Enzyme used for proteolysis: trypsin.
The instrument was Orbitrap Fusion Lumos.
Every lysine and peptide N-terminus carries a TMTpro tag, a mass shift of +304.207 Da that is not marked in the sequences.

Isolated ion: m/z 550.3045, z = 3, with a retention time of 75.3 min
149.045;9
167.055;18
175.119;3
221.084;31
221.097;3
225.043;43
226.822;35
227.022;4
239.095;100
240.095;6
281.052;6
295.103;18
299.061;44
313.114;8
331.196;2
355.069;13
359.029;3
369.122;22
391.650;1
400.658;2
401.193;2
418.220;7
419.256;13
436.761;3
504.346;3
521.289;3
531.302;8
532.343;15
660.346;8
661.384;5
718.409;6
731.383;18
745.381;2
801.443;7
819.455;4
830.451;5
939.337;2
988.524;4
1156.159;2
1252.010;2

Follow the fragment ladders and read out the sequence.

For precursor m/z 550.3045 and charge 3+: neutral mass 1647.892 Da.

y ladder, starting at 19.018 for water plus a proton, read from the C-terminus:
y1 175.119: +156.101 = R
y3 418.220: +243.101 = possibly D + Q, or E + N, or G + W (order not shown)
y4 531.302: +113.082 = L/I
y5 660.346: +129.044 = E
y6 731.383: +71.037 = A
y7 830.451: +99.068 = V
y9 988.524: +158.073 = possibly A + S, or G + T (order not shown)
Subtract the last y ion from the whole peptide (MH+): 660.37 = residues not identified by this step

b-ion series, N-terminus onward, starting at 1.007 (a proton):
b1 419.256: +418.249 = N with the terminal +304.21
b2 532.343: +113.087 = L/I
b3 661.384: +129.041 = E
b4 718.409: +57.025 = G
b5 819.455: +101.046 = T

These steps get as far as NLEGTVAEL[gap 243.101]R, leaving the gaps open. Any L could be I.

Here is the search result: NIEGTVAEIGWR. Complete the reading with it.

243.101 Da is GW, whose residues add up to 243.101.
The whole peptide comes to 1647.891 Da, against 1647.892 measured.

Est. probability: 0.99
Assigned peaks: 175.119 is y1, 401.193 is y3-NH3, 418.220 is y3, 419.256 is b1, 504.346 is a2, 531.302 is y4, 532.343 is b2, 660.346 is y5, 661.384 is b3, 718.409 is b4, 731.383 is y6, 801.443 is b5-H2O, 819.455 is b5, 830.451 is y7, 988.524 is y9